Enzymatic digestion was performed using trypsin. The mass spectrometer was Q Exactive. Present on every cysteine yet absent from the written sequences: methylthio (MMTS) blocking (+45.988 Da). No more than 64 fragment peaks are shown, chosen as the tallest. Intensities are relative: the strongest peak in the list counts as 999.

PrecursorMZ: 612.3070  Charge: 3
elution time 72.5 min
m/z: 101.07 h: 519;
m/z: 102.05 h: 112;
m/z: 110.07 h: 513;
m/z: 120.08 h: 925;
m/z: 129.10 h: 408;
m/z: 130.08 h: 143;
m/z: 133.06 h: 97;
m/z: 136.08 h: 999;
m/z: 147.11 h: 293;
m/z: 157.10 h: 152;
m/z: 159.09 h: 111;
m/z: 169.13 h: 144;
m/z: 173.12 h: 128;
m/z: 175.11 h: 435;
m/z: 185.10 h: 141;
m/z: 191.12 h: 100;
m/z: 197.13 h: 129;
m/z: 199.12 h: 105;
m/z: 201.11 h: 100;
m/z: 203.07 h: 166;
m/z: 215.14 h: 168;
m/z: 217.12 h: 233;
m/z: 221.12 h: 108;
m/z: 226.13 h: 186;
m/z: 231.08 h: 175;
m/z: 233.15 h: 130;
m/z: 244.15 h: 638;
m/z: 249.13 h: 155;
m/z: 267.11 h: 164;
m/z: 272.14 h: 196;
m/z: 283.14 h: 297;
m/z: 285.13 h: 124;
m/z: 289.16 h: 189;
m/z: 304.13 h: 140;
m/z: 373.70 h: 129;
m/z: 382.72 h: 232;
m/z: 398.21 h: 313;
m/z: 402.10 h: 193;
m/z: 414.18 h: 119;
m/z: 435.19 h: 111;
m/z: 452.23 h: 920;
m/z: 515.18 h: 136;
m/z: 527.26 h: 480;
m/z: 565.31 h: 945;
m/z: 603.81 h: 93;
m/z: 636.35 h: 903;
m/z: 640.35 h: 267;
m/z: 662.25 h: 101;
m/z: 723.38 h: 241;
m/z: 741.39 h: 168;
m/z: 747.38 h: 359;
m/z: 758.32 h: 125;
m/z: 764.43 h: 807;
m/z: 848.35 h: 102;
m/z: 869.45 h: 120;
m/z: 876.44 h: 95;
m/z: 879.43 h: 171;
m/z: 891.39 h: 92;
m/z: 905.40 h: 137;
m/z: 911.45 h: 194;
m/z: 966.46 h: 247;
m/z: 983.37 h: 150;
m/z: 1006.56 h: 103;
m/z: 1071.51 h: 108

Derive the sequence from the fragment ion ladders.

The uncharged mass of the precursor at m/z 612.3070 (3+) is 1833.899 Da.

y ladder as read from the C-terminus, with water plus a proton (19.018) as the base:
y2 289.16: +270.14 = a gap consistent with N + R
y3 452.23: +163.07 = Y
y4 565.31: +113.08 = L/I
y5 636.35: +71.04 = A
y7 879.43: +243.08 = a gap consistent with D + Q, or E + N
y8 966.46: +87.03 = S
Intact peptide (MH+) less the final y ion: 868.45 = a gap of unknown composition

Here is the b series, read from the N-terminus and starting from a proton (1.007):
b? 527.26: +526.25 = a gap of unknown composition
b? 640.35: +113.09 = L/I
b? 741.39: +101.04 = T
b? 869.45: +128.06 = Q
b? 1071.51: +202.06 = a gap consistent with A + M, or D + S

Joining the ladders at b 1071.51 and y 879.43: 115.03 = D
Joining the ladders at b 1071.51 and y 636.35: 128.05 = Q

What the steps support is {526.25}LTQSDQALY{270.14}; they leave the rest open. L = Leu or Ile.

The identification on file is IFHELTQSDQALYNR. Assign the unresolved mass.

526.25 = IFHE (calculated 526.254)
270.14 = NR (calculated 270.144)
The peptide's calculated mass is 1833.901 Da.

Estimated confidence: high
Peak assignments: imm E at 102.05, imm H at 110.07, imm F at 120.08, imm Y at 136.08, int. SD at 203.07, int. LT at 215.14, int. HE at 267.11, y2 at 289.16, int. FHE at 414.18, y3 at 452.23, b4 at 527.26, y4 at 565.31, y5 at 636.35, b5 at 640.35, b6-H2O at 723.38, b6 at 741.39, y6-NH3 at 747.38, b7 at 869.45, y7 at 879.43, y8 at 966.46, b9 at 1071.51